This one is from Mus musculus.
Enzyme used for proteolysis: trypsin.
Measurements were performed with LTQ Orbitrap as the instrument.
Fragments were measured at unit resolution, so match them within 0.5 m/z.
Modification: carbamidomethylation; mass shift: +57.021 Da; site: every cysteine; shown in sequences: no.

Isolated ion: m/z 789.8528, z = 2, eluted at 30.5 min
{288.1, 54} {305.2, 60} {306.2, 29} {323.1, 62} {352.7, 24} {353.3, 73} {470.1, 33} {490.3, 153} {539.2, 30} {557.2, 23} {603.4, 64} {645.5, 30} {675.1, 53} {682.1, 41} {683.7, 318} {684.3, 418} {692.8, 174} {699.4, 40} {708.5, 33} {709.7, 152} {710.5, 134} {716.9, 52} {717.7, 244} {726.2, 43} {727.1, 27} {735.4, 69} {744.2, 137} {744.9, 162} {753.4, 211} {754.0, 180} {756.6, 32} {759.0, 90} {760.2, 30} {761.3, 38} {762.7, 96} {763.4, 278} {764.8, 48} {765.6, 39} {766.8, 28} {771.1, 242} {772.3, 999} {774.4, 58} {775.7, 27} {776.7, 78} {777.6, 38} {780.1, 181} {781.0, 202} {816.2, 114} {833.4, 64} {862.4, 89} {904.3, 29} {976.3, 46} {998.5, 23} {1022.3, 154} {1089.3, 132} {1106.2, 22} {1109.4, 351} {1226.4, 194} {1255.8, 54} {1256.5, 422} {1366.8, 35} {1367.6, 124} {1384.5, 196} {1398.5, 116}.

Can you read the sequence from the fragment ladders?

The precursor appears at m/z 789.8528 with charge 2+; its neutral mass is 1577.691 Da.

With water plus a proton (19.018) as the starting point, the y ladder from the C-terminus reads:
y 353.3: +334.3 = a gap, not read here
y 490.3: +137.0 = H
y 603.4: +113.1 = L/I
y 763.4: +160.0 = C(+57.02)
y 862.4: +99.0 = V
y 1022.3: +159.9 = C(+57.02)
y 1109.4: +87.1 = S
y 1256.5: +147.1 = F
y 1384.5: +128.0 = K/Q
From the end of the y ladder to the whole peptide (MH+): 194.2 = possibly G + H, or P + P (order not shown)

b series, read from the N-terminus, starting from a proton (1.007):
b 323.1: +322.1 = a gap, not read here
b 470.1: +147.0 = F
b 557.2: +87.1 = S
b 816.2: +259.0 = possibly C(+57.02) + V, or K/Q + M (order not shown)
b 976.3: +160.1 = C(+57.02)
b 1089.3: +113.0 = L/I
b 1226.4: +137.1 = H
b 1398.5: +172.1 = possibly A + T, or D + G (order not shown)
(MH+ - H2O) less the final b ion: 162.2 = a gap, not read here

These singly charged ions give only part of the sequence: [gap 194.2](K/Q)FSCVCLH[gap 172.1][gap 162.2]. I and L are not distinguished.

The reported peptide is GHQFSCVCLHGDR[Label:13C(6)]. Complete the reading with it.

194.2: GH, 194.080 by calculation
172.1: GD, 172.048 by calculation
162.2: R[Label:13C(6)], 162.121 by calculation
Whole peptide: calculated 1577.692 Da, measured 1577.691.

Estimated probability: 0.99
Assignments: b3-H2O+ = 305.2, b3+ = 323.1, y3+ = 353.3, b4+ = 470.1, y4+ = 490.3, b5-H2O+ = 539.2, b5+ = 557.2, y5+ = 603.4, y11-H2O++ = 683.7, y11++ = 692.8, b6-H2O+ = 699.4, y12++ = 761.3, y6+ = 763.4, parent-H2O++ = 781.0, b7+ = 816.2, y7+ = 862.4, b8+ = 976.3, y8+ = 1022.3, b9+ = 1089.3, y9+ = 1109.4, b10+ = 1226.4, y10+ = 1256.5, y11-NH3+ = 1367.6, y11+ = 1384.5, b12+ = 1398.5